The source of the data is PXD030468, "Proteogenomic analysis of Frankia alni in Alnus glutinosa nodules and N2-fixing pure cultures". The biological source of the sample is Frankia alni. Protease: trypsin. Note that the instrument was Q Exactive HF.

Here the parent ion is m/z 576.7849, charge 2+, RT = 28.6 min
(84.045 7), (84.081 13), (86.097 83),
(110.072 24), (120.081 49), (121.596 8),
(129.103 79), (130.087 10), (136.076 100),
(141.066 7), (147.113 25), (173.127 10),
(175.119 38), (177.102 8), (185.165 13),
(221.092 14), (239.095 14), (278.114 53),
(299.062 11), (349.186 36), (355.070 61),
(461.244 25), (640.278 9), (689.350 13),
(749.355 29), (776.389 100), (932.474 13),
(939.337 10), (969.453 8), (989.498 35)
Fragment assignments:
- 136.08: imm. Y
- 776.39: y7+
- 86.10: imm. L/I
- 278.11: b3+
- 175.12: y1+
- 989.50: y10+
- 461.24: y4+
- 221.09: b2+
- 689.35: y6+
- 932.47: y9+
- 84.05: imm. Q-NH3
Match: YGGVSLDQASR
Estimated probability: 0.99
Elemental formula: C48H77N15O18
Calculated mass: 1151.5571 Da
Error: -1.6 ppm
Intensity explained: 53%
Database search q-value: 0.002
From protein: Transcriptional regulatory protein (FRAAL1850, Q0RPN0)
Location: 151-161
Organism: Frankia alni
Precursor neutral mass: 1151.555 Da
Order taken from the database: L6-D7, Q8-S10